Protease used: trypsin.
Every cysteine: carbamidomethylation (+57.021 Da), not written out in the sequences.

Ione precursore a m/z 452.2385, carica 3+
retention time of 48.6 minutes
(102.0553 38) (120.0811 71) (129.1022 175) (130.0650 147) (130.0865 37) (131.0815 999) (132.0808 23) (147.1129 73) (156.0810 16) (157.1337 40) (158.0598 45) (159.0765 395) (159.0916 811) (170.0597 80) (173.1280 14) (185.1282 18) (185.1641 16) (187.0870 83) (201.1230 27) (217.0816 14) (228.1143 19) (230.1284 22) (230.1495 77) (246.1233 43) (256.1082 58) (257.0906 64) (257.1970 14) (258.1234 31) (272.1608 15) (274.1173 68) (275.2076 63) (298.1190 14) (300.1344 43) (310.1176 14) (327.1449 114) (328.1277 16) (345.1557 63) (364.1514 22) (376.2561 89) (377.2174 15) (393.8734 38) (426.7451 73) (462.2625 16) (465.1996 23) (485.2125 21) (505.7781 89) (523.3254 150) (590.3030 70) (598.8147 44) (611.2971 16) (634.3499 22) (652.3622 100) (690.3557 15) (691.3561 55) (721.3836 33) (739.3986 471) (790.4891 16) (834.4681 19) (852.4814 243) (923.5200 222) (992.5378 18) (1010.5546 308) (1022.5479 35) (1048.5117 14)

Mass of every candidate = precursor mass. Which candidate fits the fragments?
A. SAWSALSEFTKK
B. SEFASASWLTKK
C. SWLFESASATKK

(A)

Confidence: very strong, 99%
Peak identities:
- 102.0553: imm E
- 120.0811: imm F
- 129.1022: y1-18
- 130.0865: y1-17
- 131.0815: a2
- 147.1129: y1
- 157.1337: int AL-28
- 159.0765: b2
- 159.0916: imm W
- 173.1280: int LS-28
- 185.1282: int AL
- 201.1230: int LS
- 217.0816: int SE
- 230.1284: int AW-28
- 230.1495: int TK
- 246.1233: int WS-28
- 256.1082: int WS-18
- 257.1970: y2-18
- 258.1234: int AW
- 272.1608: int SAL
- 274.1173: int WS
- 275.2076: y2
- 327.1449: b3-18
- 345.1557: b3
- 364.1514: int SEF
- 376.2561: y3
- 377.2174: int FTK
- 426.7451: y7(2+)
- 462.2625: y8(2+)
- 465.1996: int SEFT
- 485.2125: b5-18
- 505.7781: y9(2+)
- 523.3254: y4
- 590.3030: y10-17(2+)
- 598.8147: y10(2+)
- 652.3622: y5
- 721.3836: y6-18
- 739.3986: y6
- 834.4681: y7-18
- 852.4814: y7
- 923.5200: y8
- 992.5378: y9-18
- 1010.5546: y9